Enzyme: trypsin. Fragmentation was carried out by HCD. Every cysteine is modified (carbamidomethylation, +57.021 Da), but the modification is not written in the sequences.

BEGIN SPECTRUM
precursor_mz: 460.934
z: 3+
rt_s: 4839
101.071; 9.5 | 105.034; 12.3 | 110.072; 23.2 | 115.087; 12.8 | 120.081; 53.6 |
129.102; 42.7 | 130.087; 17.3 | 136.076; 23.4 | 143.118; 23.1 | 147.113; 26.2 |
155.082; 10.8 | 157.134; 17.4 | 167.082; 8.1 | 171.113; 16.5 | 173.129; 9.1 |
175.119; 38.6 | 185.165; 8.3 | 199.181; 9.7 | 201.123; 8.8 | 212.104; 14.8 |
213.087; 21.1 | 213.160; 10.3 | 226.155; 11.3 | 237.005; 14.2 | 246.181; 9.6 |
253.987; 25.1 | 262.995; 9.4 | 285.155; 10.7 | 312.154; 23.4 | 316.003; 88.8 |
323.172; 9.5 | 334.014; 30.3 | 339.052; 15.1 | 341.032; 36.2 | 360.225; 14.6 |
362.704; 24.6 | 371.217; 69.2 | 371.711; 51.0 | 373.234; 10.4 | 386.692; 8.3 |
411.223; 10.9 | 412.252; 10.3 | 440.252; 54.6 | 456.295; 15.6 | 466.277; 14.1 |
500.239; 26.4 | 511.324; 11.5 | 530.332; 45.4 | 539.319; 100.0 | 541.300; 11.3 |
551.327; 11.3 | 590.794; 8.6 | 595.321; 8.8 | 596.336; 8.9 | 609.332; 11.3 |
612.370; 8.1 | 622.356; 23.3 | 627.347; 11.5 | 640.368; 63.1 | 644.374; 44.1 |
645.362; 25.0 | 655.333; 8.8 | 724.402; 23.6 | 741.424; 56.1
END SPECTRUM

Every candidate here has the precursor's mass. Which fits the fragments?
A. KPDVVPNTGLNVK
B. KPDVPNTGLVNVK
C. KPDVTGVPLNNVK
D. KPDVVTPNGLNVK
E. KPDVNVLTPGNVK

Candidate D: KPDVVTPNGLNVK. The b and y ion matches total 7 for A, 5 for B, 6 for C, 11 for D and 5 for E.

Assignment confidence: 99%
Marked peaks:
147.113	y1 +K
246.181	y2 +V
360.225	y3 +N
530.332	y5 +GL
644.374	y6 +N
741.424	y7 +P
371.217	y7^2
226.155	b2 +KP
440.252	b4 +DV
539.319	b5 +V
640.368	b6 +T
129.102	y1-H2O
130.087	y1-NH3
627.347	y6-NH3
724.402	y7-NH3
362.704	y7-NH3^2
323.172	b3-H2O
622.356	b6-H2O
609.332	b12-NH3^2
511.324	a5
612.370	a6
143.118	int GL-CO
171.113	int GL
173.129	int VT-CO
201.123	int VT
212.104	int PN
213.087	int PD
285.155	int NGL
312.154	int PDV
411.223	int PDVV
595.321	int PNGLNV